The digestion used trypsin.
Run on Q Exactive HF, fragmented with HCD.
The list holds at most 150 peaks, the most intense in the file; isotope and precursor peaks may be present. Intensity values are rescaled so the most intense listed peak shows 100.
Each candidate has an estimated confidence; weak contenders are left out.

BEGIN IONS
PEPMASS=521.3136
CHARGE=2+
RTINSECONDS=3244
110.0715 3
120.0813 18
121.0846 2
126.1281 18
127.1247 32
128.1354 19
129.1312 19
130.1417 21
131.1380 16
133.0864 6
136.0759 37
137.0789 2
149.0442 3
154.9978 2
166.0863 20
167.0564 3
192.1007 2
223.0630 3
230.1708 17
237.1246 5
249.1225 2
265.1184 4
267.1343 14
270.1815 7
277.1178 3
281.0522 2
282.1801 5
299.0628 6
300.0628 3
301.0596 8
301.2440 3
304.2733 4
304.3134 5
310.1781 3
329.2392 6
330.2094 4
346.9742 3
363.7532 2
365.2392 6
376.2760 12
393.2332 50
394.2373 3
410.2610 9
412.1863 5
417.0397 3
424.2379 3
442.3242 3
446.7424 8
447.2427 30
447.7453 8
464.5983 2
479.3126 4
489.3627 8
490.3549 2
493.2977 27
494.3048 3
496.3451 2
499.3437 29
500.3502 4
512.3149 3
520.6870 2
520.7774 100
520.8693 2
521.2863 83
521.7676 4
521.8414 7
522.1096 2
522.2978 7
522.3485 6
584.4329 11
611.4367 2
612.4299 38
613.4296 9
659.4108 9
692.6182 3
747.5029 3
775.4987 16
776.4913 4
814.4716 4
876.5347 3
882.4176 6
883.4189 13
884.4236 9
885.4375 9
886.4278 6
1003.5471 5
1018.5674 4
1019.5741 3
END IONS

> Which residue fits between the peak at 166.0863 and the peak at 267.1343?
Difference 101.0480, in line with threonine (T) (residue mass 101.0477).

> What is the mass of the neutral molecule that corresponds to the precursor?
Take the m/z, subtract 1.00728, multiply what remains by 2, and you get 1040.613 Da.

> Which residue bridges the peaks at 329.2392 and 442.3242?
The peaks are 113.0850 apart, matching leucine or isoleucine (L/I) with residue mass 113.0841.

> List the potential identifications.
(tmt)-VLGIYTF
Estimated confidence: 0.98

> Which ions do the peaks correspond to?
m/z 120.0813: immonium F
m/z 121.0846: immonium F iso1
m/z 126.1281: reporter
m/z 127.1247: reporter
m/z 128.1354: reporter
m/z 129.1312: reporter
m/z 130.1417: reporter
m/z 131.1380: reporter
m/z 136.0759: immonium Y
m/z 137.0789: immonium Y iso1
m/z 166.0863: y1
m/z 230.1708: intact tag
m/z 249.1225: y2-18
m/z 267.1343: y2
m/z 301.2440: a1
m/z 329.2392: b1
m/z 412.1863: y3-18
m/z 442.3242: b2
m/z 499.3437: b3
m/z 500.3502: b3 iso1
m/z 584.4329: a4
m/z 612.4299: b4
m/z 613.4296: b4 iso1
m/z 747.5029: a5
m/z 775.4987: b5
m/z 876.5347: b6

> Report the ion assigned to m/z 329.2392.
For m/z 329.2392, the assignment is b1: the first residue (V), charge 1+.

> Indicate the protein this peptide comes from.
E3 ubiquitin-protein ligase UBR4 (Ubr4, Q2TL32), residues 4863 to 4869.

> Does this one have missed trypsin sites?
No.